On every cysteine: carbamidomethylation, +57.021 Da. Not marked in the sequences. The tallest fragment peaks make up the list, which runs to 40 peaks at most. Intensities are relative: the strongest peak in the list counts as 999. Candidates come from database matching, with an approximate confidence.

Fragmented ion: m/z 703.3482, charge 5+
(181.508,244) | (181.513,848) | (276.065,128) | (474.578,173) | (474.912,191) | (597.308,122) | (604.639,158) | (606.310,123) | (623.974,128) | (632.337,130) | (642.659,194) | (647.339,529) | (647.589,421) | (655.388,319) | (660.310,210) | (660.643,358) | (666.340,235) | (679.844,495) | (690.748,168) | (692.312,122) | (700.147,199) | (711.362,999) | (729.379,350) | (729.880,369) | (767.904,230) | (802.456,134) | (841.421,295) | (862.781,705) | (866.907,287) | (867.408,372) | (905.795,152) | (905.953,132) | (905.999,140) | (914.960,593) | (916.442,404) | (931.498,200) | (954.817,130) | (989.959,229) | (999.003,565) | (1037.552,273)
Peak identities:
1037.55,y8
711.36,y12²⁺
474.58,y12³⁺
767.90,y13²⁺
841.42,y14²⁺
606.31,b12²⁺
679.84,b13²⁺
729.38,b14²⁺
866.91,b16²⁺
916.44,b17²⁺
989.96,b18²⁺
660.31,b18³⁺
597.31,b12-H2O²⁺
474.91,y12³⁺ M+1
660.64,b18³⁺ M+1
729.88,b14²⁺ M+1
867.41,b16²⁺ M+1
Peptide call: RGVLSTTGHSTNFVCDVM(ox)LPSAEPESHWILR [90%]
Chemical formula: C152H238N44O48S2; Calculated monoisotopic mass: 3511.6977 Da; Precursor error: +2.0 ppm; Bond coverage: 8 of 30; Taxon: Chlamydomonas reinhardtii; Measured neutral mass: 3511.705 Da; Order not fixed by the main ion series: R1-N12, C15-D16, P20-E23, P24-R31

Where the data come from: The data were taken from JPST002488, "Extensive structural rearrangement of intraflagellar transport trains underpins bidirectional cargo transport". The sample originates from Chlamydomonas reinhardtii. Experimental condition: strain: CC-4422 (dhc1b-3, mt+); genotype: dhc1b-3 temperature-sensitive dynein-2 heavy chain mutant; material: cilia; treatment: 34 °C for 10 hours, in situ DSSO cross-linking; medium: Tris-acetate-phosphate (TAP); extract: DSSO cross-linked peptides, size exclusion chromatography fraction; fraction: SEC A4. Digestion was done with trypsin. Acquired on Orbitrap Eclipse.